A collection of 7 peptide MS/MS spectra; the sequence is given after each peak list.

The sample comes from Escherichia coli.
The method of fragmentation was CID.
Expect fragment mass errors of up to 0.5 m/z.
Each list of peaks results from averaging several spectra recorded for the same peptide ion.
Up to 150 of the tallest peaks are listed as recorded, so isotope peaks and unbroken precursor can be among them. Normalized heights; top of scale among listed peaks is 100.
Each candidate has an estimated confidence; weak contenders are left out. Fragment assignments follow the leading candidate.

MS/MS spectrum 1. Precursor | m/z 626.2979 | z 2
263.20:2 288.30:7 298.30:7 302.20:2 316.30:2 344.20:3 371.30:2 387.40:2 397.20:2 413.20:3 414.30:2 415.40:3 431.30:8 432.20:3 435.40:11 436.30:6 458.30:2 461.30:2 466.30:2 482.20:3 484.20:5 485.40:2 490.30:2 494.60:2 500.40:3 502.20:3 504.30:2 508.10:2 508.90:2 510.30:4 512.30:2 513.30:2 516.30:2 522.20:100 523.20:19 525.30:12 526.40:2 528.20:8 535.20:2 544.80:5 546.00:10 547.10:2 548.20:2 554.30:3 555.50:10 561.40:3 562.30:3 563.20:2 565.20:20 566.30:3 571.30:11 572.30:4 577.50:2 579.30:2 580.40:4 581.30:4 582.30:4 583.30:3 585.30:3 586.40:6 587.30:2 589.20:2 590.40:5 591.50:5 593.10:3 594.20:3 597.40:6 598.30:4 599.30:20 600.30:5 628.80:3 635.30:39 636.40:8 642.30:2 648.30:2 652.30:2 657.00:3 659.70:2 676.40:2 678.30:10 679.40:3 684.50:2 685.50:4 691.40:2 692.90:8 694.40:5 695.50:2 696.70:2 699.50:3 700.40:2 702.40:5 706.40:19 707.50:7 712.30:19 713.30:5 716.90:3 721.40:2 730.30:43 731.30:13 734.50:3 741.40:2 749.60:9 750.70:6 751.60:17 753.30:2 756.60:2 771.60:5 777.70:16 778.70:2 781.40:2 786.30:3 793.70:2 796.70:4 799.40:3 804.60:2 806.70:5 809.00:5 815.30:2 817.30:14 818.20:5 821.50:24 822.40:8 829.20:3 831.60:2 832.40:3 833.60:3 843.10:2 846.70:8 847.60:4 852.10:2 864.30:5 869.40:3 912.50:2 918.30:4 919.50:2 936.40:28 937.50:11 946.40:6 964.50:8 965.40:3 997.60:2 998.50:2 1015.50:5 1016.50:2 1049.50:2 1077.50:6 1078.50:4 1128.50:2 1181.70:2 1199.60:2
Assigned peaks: b4-H2O (413.20) | y3 (435.40) | y4 (522.20) | y4 iso1 (523.20) | y9++ (525.30) | b5-H2O (528.20) | y5 (635.30) | y5 iso1 (636.40) | y6 (706.40) | y6 iso1 (707.50) | b7-H2O (712.30) | b7-H2O iso1 (713.30) | b7 (730.30) | b7 iso1 (731.30) | b8-H2O (799.40) | b8 (817.30) | b8 iso1 (818.20) | y7 (821.50) | y7 iso1 (822.40) | y8 (936.40) | y8 iso1 (937.50) | b9-H2O (946.40) | b9 (964.50) | b9 iso1 (965.40) | y9 (1049.50) | b10 (1077.50) | b10 iso1 (1078.50)
Ranking: {"DSLDDAISM(+15.99)LR": "very high"}
Calculated mass: 1250.5813 Da
Bond coverage: 9 of 10
Stretches of unproven order: D1-S2

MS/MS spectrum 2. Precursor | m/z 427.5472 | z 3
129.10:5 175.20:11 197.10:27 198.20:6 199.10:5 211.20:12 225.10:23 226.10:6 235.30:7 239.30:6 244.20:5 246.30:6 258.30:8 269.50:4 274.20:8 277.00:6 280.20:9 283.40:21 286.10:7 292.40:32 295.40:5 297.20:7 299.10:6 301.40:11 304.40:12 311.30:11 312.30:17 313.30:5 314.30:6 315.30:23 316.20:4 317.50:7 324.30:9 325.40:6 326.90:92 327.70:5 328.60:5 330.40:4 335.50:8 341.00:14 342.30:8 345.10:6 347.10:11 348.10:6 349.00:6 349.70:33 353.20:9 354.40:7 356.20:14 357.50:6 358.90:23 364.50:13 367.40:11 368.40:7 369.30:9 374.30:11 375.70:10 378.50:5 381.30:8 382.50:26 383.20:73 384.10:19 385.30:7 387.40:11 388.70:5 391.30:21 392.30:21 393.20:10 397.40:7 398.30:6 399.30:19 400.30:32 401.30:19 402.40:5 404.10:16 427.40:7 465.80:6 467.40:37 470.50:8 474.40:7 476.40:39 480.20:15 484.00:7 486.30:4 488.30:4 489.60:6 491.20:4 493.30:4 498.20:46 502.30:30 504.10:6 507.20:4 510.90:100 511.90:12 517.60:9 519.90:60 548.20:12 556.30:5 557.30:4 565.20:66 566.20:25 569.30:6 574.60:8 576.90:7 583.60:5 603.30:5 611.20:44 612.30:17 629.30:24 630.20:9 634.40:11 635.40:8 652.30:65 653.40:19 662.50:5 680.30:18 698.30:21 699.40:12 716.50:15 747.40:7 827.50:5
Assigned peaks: y1 (175.20) | b2-H2O (225.10) | b5++ (315.30) | y5++ (326.90) | b6-H2O++ (349.70) | b6++ (358.90) | y6++ (383.20) | y7++ (476.40) | b4-H2O (498.20) | y8++ (519.90) | y4-NH3 (548.20) | y4 (565.20) | y4 iso1 (566.20) | b5 (629.30) | b5 iso1 (630.20) | y5 (652.30) | y5 iso1 (653.40) | b6 (716.50)
Ranking: {"ELSWLSFNER": "very high"}
Calculated mass: 1279.6197 Da
Bond coverage: 6 of 9
Stretches of unproven order: E1-L2, F7-E9

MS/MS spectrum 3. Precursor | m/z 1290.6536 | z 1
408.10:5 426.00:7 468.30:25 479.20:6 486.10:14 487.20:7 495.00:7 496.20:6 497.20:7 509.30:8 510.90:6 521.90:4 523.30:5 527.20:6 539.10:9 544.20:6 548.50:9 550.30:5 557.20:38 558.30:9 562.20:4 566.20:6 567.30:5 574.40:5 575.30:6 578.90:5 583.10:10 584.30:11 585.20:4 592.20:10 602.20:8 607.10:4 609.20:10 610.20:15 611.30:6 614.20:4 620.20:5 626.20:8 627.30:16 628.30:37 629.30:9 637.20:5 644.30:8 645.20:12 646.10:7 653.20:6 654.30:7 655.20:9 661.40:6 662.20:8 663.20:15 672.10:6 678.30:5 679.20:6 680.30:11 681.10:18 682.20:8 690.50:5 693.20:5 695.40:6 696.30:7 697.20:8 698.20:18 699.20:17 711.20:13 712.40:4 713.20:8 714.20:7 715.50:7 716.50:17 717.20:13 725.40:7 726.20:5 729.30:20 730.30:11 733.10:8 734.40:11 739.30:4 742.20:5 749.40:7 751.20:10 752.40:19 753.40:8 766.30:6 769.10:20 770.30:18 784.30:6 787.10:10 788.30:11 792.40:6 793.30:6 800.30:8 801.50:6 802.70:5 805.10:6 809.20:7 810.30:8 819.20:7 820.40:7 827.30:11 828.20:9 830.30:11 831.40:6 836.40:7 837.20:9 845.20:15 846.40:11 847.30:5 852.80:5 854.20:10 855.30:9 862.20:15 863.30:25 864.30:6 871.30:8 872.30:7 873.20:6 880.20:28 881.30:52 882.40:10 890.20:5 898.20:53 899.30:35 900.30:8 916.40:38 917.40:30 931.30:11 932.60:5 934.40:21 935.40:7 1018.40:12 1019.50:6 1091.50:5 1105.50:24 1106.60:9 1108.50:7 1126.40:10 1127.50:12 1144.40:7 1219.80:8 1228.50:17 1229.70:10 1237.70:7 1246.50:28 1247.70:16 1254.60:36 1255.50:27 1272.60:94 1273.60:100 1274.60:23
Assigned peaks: y5 (557.20) | y5 iso1 (558.30) | y6-H2O (610.20) | y6-H2O iso1 (611.30) | y6 (628.30) | y6 iso1 (629.30) | b7-H2O (645.20) | b7 (663.20) | y7 (729.30) | y7 iso1 (730.30) | b8 (734.40) | y8 (830.30) | y8 iso1 (831.40) | b10-H2O (916.40) | y9 (931.30) | b10 (934.40) | b10 iso1 (935.40) | y10 (1018.40) | y10 iso1 (1019.50) | y11 (1105.50) | y11 iso1 (1106.60) | b12-H2O (1126.40) | precursor-H2O (1272.60) | precursor-NH3 (1273.60)
Ranking: {"ANSSTTTAAEPLK": "very high"}
Calculated mass: 1289.6463 Da
Bond coverage: 8 of 12
Stretches of unproven order: A1-N2, A9-E10, P11-K13

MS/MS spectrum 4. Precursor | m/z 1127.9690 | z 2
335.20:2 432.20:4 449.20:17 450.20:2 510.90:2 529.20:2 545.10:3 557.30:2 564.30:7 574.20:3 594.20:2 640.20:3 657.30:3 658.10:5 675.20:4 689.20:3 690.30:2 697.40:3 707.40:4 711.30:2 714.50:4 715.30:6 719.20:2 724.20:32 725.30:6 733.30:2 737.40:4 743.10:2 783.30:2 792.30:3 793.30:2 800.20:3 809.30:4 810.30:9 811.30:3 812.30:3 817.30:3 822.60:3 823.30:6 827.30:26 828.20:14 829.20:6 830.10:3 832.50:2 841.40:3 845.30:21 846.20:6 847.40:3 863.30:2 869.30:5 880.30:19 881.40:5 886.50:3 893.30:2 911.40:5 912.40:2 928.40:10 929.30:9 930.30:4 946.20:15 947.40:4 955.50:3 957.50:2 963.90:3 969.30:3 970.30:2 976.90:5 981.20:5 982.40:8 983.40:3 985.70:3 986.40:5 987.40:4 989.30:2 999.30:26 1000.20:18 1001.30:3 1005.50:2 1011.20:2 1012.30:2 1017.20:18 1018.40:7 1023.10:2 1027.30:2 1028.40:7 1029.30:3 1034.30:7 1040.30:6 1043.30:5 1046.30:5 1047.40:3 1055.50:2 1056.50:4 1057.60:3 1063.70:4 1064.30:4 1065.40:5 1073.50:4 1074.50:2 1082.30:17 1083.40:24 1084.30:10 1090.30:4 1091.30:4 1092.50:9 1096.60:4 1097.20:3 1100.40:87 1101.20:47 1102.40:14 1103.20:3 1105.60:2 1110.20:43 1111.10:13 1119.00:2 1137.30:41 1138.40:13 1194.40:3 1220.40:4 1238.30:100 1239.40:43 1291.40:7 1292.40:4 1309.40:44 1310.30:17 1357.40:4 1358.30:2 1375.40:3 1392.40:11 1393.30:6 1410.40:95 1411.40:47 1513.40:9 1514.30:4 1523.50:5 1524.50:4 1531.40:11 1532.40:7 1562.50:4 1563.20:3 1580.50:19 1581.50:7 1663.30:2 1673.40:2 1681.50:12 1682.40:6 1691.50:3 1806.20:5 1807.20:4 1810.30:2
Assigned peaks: y3 (449.20) | y3 iso1 (450.20) | b5 (574.20) | b6-H2O (657.30) | b6-NH3 (658.10) | b6 (675.20) | b7-NH3 (715.30) | y5 (724.20) | y5 iso1 (725.30) | a8 (817.30) | y6 (823.30) | b8-H2O (827.30) | b8 (845.30) | b8 iso1 (846.20) | y7 (880.30) | y7 iso1 (881.40) | b9-H2O (928.40) | b9 (946.20) | b10-H2O (999.30) | b10-H2O iso1 (1000.20) | b10 (1017.20) | y8 (1040.30) | b11-H2O (1100.40) | y9 (1137.30) | y9 iso1 (1138.40) | y10-H2O (1220.40) | y10 (1238.30) | y10 iso1 (1239.40) | y11-H2O (1291.40) | y11 (1309.40) | y11 iso1 (1310.30) | b13-H2O (1357.40) | b13-H2O iso1 (1358.30) | b13 (1375.40) | y12-H2O (1392.40) | y12-H2O iso1 (1393.30) | y12 (1410.40) | y12 iso1 (1411.40) | b15-H2O (1513.40) | b15-H2O iso1 (1514.30) | y13 (1523.50) | y13 iso1 (1524.50) | b15 (1531.40) | b15 iso1 (1532.40) | y14-H2O (1562.50) | y14 (1580.50) | y14 iso1 (1581.50) | y15 (1681.50) | y15 iso1 (1682.40) | b16 (1691.50)
Ranking: {"GLNC(+57.02)ETGITATPC(+57.02)GVC(+57.02)DNC(+57.02)R": "very high"}
Calculated mass: 2253.9235 Da
Bond coverage: 13 of 19
Stretches of unproven order: G1-E5, N18-R20

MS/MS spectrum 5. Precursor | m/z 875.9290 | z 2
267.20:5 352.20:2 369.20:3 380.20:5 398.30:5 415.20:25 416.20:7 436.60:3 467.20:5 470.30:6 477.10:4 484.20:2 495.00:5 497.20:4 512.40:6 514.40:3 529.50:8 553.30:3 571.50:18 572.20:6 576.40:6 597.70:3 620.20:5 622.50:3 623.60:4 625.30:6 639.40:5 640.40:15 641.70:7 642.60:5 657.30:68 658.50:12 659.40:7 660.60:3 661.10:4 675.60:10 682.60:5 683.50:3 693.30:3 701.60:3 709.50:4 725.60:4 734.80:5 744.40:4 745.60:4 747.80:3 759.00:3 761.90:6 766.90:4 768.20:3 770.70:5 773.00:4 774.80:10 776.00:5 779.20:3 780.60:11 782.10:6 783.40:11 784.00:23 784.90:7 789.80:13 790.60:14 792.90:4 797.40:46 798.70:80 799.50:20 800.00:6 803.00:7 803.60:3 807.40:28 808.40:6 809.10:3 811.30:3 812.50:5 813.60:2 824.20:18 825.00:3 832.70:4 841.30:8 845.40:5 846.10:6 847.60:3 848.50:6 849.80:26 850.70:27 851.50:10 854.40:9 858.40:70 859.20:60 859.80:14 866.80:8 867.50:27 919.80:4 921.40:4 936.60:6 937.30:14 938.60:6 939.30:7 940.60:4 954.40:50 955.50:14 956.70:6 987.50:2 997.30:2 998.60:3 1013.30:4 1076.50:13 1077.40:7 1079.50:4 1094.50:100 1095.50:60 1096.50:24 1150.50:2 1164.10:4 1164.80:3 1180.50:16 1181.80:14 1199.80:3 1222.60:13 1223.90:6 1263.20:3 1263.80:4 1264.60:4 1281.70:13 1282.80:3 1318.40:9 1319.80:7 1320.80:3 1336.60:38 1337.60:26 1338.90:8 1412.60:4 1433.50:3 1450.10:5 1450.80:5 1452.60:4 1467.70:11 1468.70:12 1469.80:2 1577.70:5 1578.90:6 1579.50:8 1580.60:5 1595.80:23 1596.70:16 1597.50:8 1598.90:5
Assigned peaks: b4 (415.20) | b4 iso1 (416.20) | y3 (470.30) | y4-H2O (553.30) | b6-H2O (639.40) | b6-NH3 (640.40) | b6 (657.30) | y13++ (783.40) | y6 (797.40) | b14++ (798.70) | precursor-H2O++ (866.80) | b8 (867.50) | b9 (954.40) | b9 iso1 (955.50) | y9-H2O (1076.50) | y9 (1094.50) | y9 iso1 (1095.50) | b11 (1180.50) | y10 (1222.60) | b12-NH3 (1264.60) | b12 (1281.70) | b12 iso1 (1282.80) | y11 (1336.60) | y11 iso1 (1337.60) | b13 (1467.70) | b14-H2O (1577.70) | b14 (1595.80) | b14 iso1 (1596.70)
Ranking: {"GKNDNKPLSPETWQH": "very high"}
Calculated mass: 1749.8434 Da
Bond coverage: 10 of 14
Stretches of unproven order: G1-K2, N3-D4, P7-L8, P10-E11

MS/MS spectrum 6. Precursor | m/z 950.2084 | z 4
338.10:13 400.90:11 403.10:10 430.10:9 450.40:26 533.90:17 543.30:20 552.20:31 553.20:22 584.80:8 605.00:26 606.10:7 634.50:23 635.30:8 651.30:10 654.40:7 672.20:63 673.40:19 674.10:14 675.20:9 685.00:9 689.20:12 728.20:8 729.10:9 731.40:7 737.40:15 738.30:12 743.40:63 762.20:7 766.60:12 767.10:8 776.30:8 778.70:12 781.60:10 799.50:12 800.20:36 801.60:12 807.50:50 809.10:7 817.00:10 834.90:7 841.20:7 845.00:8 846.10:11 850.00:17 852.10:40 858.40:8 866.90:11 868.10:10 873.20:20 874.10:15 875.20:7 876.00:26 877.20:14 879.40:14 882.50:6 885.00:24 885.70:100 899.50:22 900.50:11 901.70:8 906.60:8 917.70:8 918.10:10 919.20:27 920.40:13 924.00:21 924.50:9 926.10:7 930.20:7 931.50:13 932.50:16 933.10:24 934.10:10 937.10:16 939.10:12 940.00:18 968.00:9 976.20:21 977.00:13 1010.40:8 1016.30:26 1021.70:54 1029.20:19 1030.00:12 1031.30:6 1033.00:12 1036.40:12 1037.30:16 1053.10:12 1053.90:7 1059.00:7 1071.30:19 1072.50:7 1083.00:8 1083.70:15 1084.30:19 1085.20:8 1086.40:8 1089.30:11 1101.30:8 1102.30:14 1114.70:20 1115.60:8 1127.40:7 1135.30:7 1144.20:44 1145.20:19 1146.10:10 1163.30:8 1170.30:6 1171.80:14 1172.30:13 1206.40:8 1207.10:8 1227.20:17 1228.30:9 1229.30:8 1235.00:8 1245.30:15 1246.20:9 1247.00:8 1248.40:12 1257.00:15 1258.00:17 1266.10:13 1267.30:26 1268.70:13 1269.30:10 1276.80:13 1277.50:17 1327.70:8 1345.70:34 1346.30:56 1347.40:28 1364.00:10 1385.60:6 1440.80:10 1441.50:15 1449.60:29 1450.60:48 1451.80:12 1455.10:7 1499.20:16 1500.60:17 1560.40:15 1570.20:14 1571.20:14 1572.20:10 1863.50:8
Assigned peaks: b3 (403.10) | y4 (430.10) | b4 (533.90) | y5 (543.30) | b5 (605.00) | b5 iso1 (606.10) | y6 (672.20) | y21+++ (743.40) | y7 (800.20) | y16++ (807.50) | y24+++ (852.10) | b7 (873.20) | y17++ (876.00) | y25+++ (885.70) | y8 (899.50) | y8 iso1 (900.50) | y18++ (919.20) | b16++ or y26+++ (924.00) | b8 (930.20) | y29+++ (1021.70) | b9 (1029.20) | b9 iso1 (1030.00) | y20++ (1033.00) | y10 (1071.30) | y10 iso1 (1072.50) | y21++ (1114.70) | b10 (1144.20) | b10 iso1 (1145.20) | y11 (1170.30) | b21++ or y22++ (1171.80) | b11-H2O (1227.20) | b11-H2O iso1 (1228.30) | b11 (1245.30) | b11 iso1 (1246.20) | b23++ (1266.10) | y25++ (1327.70) | b25++ (1364.00) | b27++ (1450.60)
Ranking: {"C(+39.99)MKMAMHGVDTPIDYLNSHGTSTPVGDVKELAAIR": "very high"}
Calculated mass: 3796.8045 Da
Bond coverage: 22 of 34
Stretches of unproven order: C1-K3, P12-D14, L16-N17, G20-T23, G26-D27, A32-R35

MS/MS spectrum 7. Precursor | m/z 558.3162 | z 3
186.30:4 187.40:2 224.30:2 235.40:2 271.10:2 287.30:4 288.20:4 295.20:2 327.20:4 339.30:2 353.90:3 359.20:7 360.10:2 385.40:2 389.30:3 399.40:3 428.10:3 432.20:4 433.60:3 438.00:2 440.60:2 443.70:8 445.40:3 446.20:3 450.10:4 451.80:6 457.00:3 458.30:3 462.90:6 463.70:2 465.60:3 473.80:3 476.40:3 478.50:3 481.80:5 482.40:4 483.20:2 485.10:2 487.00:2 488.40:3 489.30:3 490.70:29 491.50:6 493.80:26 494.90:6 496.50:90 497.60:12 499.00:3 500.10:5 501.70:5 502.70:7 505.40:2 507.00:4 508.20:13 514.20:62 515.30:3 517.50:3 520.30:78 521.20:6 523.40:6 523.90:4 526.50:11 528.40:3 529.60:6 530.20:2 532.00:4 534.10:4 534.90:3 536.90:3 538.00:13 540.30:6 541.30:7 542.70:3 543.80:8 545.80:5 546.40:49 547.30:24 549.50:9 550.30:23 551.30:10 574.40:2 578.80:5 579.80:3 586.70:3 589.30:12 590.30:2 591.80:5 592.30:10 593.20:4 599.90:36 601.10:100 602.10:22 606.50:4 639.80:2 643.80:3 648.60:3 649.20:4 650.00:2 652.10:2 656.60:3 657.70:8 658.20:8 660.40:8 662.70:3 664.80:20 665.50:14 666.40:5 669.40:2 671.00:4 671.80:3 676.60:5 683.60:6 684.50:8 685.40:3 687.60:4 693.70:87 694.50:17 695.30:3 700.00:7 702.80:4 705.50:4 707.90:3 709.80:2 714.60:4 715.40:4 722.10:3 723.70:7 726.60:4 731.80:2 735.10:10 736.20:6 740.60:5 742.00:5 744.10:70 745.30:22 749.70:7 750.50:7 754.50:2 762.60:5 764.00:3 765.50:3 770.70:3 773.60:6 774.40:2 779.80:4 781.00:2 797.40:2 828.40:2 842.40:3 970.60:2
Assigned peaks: y3 (359.20) | y3 iso1 (360.10) | y9++ (493.80) | y14+++ (496.50) | y15+++ (520.30) | y10++ (550.30) | y5 (589.30) | y5 iso1 (590.30) | y11++ (601.10) | b13++ (658.20) | y6 (660.40) | y12++ (664.80) | y13-H2O++ (684.50) | y13++ (693.70) | y14-H2O++ (735.10) | y14++ (744.10)
Ranking: {"DATGKTLGRLATELAR": "very high"}
Calculated mass: 1671.9268 Da
Bond coverage: 10 of 15
Stretches of unproven order: G8-L10, T12-E13, L14-R16